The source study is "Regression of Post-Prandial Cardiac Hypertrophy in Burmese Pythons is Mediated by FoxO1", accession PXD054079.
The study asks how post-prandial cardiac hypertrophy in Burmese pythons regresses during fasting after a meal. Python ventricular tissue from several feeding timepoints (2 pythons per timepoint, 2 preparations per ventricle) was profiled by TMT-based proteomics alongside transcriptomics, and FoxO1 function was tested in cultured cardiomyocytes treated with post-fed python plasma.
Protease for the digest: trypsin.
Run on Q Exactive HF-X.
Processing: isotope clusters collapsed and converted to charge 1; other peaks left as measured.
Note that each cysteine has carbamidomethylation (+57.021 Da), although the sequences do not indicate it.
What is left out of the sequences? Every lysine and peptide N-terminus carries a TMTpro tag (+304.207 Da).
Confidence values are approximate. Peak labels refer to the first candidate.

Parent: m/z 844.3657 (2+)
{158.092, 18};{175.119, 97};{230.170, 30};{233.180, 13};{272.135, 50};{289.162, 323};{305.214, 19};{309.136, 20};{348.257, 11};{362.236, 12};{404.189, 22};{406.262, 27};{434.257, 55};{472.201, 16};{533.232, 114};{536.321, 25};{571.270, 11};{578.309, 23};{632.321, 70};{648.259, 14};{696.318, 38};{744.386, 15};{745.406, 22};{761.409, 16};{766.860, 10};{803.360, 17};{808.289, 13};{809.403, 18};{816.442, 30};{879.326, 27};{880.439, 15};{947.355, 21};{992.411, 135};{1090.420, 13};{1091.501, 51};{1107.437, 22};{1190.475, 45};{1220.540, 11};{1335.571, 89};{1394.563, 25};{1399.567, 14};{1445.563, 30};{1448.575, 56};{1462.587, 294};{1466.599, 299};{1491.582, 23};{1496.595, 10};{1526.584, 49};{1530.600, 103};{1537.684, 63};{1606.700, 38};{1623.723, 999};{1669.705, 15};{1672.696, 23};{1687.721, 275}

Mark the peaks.
175.119 y(1) +R
289.162 y(2) +N
404.189 y(3) +D
533.232 y(4) +E
648.259 y(5) +D
808.289 y(6) +C
879.326 y(7) +A
992.411 y(8) +I
1107.437 y(9) +D
434.257 b(1) +E
696.318 b(3) +M(+15.99)D
809.403 b(4) +I
880.439 b(5) +A
1399.567 b(9)
158.092 y(1)-NH3
272.135 y(2)-NH3
1090.420 y(9)-NH3
1190.475 y(10)-CH4SO
632.321 b(3)-CH4SO
745.406 b(4)-CH4SO
816.442 b(5)-CH4SO
1091.501 b(7)-CH4SO
1220.540 b(8)-CH4SO
1335.571 b(9)-CH4SO
1496.595 b(10)-NH3
406.262 a(1)
1687.721 parent
305.214 cleaved tag

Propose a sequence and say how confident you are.
EM(+15.99)DIACDEDNR
How sure: 99%